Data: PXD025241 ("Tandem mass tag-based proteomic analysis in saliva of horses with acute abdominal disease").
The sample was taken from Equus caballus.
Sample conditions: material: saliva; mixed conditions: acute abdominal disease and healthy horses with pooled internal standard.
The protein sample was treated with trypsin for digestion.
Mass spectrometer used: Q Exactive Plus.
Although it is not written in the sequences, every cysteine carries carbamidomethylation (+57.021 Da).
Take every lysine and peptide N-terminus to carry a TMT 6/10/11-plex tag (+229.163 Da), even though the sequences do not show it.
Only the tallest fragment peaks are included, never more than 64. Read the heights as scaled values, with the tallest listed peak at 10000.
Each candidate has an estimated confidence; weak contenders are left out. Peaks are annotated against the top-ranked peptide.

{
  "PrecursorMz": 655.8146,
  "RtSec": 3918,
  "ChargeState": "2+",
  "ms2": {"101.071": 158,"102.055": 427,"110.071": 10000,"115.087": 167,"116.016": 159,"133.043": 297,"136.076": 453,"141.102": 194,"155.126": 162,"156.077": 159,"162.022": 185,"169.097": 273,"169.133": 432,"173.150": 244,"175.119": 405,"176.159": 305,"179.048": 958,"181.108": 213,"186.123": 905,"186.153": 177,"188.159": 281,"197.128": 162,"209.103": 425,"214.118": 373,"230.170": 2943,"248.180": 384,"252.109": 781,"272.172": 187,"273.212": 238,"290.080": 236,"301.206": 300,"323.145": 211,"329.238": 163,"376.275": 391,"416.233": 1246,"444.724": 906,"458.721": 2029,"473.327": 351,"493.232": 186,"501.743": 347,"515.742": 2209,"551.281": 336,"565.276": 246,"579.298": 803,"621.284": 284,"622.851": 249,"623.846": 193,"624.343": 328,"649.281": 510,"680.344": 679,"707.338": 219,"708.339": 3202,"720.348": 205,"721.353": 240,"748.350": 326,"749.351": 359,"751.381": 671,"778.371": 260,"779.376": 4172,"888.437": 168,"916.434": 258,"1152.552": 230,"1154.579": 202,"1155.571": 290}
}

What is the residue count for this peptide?
Peptide length = 9 residues.

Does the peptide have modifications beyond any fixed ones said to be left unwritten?
No, none to report.

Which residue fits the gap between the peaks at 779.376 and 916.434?
For a gap of 137.058, the match is histidine (H), with residue mass 137.059.

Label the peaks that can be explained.
immonium E	102.055
immonium H	110.071
immonium Y	136.076
internal AH-CO	181.108
internal NV-CO	186.123
internal AH	209.103
internal NV	214.118
cleaved tag	230.170
internal HN	252.109
a1+	273.212
b1+	301.206
internal AHN	323.145
b2+	416.233
b6++	458.721
b7++	515.742
b8++	565.276
b3+	579.298
a4+	680.344
b4+	708.339
a5+	751.381
b5+	779.376
a6+	888.437
b6+	916.434

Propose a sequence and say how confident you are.
* ADYEAHNVY | 99%

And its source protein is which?
Ig-like domain-containing protein (A0A3Q2LJM7), residues 114 to 122; number of other genes with the same peptide: 3.

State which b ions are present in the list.
b1, b2, b3, b4, b5, b6, b7 and b8.